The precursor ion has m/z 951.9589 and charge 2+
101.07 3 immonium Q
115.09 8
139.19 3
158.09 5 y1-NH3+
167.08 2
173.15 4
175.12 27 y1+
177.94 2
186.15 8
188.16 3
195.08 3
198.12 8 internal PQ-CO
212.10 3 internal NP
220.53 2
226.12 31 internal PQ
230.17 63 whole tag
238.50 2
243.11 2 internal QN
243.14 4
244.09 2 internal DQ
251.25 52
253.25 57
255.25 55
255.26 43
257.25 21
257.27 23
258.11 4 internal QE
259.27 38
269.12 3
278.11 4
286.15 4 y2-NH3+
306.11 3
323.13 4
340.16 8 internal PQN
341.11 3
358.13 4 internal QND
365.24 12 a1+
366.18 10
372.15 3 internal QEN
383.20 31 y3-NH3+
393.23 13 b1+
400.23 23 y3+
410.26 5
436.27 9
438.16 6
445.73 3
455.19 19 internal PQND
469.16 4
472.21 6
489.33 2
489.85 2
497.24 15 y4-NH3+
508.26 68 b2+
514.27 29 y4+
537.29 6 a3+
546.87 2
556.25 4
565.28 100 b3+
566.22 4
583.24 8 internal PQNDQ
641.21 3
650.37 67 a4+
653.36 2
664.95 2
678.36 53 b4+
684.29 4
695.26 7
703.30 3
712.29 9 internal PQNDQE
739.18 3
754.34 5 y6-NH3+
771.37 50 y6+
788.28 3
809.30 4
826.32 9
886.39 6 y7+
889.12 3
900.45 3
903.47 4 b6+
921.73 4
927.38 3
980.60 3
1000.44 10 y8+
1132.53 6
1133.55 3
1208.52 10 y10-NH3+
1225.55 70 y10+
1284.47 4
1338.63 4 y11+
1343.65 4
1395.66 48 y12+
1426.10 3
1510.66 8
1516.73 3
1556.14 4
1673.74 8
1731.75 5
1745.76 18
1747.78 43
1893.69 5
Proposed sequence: (+229.16)-YDGIPQNDQENPQR [0.99]
PTMs: a TMT 6/10/11-plex tag on the N-terminus
Explained intensity: 59%
Bonds covered: 10 of 13
Source protein: Vitellogenin (MGAL_10B083961, A0A8B6F3S5)
Species: Mytilus galloprovincialis
Measured neutral mass: 1901.903 Da
Specificity: one end was not made by the enzyme

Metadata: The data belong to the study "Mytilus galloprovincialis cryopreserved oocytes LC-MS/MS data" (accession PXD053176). Sample source (organism): Mytilus galloprovincialis. Recorded for this sample: material: oocytes; multiplexed conditions: seawater control, DMSO 1.5 M, ethylene glycol 1.5 M, each cryoprotectant with flash freezing or monitored slow freezing; fraction: 1. Digested with trypsin. Data acquired on LTQ Orbitrap Elite.